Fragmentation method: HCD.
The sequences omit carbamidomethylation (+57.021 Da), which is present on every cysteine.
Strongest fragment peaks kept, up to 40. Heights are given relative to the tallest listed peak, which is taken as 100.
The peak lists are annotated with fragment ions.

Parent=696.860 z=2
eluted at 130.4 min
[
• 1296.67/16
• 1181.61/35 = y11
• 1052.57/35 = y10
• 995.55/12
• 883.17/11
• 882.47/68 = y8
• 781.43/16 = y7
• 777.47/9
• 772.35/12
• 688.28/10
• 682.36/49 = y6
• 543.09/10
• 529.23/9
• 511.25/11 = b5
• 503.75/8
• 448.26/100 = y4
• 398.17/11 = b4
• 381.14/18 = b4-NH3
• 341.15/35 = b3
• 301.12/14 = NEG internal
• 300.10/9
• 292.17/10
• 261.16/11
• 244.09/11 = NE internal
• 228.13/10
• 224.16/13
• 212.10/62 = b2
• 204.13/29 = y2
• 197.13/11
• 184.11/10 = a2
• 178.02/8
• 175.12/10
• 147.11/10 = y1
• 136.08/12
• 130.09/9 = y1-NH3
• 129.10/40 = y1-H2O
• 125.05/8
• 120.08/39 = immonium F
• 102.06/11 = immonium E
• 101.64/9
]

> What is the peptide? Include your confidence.
PNEGLTVSFPFGK
Estimated probability: 99%

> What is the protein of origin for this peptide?
Protein RRP5 homolog (PDCD11, Q14690), residues 1242 to 1254.

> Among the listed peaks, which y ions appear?
y1, y2, y4, y6, y7, y8, y10 and y11.

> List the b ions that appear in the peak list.
b2, b3, b4 and b5.

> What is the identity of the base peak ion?
The ion y4 accounts for m/z 448.26: the last 4 residues (PFGK), charge 1+.